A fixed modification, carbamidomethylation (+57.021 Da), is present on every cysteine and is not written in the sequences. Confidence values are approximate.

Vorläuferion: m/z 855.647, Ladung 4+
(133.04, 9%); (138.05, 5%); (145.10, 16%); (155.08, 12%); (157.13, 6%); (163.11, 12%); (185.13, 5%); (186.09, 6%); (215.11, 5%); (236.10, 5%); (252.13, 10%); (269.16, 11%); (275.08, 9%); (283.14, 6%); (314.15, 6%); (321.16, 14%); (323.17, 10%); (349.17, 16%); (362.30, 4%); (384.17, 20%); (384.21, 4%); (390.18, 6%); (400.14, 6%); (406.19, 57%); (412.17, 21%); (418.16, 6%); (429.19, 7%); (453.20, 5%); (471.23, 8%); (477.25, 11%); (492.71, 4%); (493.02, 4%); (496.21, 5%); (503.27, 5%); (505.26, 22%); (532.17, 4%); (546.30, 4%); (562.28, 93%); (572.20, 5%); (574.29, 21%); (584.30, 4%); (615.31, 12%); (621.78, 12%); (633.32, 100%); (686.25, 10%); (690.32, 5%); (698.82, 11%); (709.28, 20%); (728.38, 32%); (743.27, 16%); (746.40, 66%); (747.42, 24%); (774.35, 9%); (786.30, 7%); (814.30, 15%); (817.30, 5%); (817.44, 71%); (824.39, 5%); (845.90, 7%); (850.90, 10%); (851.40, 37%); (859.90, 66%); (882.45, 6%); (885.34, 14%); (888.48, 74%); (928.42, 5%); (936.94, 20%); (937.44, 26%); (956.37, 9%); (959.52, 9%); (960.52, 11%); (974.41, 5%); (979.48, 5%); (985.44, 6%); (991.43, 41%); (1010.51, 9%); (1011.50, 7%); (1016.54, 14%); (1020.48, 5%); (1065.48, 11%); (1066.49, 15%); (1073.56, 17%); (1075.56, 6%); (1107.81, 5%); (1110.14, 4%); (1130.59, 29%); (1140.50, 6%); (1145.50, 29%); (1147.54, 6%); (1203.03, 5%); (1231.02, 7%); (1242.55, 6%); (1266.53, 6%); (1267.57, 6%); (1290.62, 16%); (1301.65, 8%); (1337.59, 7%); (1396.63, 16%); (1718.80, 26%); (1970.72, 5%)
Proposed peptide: not identified
Observed mass: 3418.559 Da

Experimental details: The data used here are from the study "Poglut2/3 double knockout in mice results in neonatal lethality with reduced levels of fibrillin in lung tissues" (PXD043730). Sample: Mus musculus. Proteins were cut into peptides with trypsin. Instrument and fragmentation method: Q Exactive, HCD.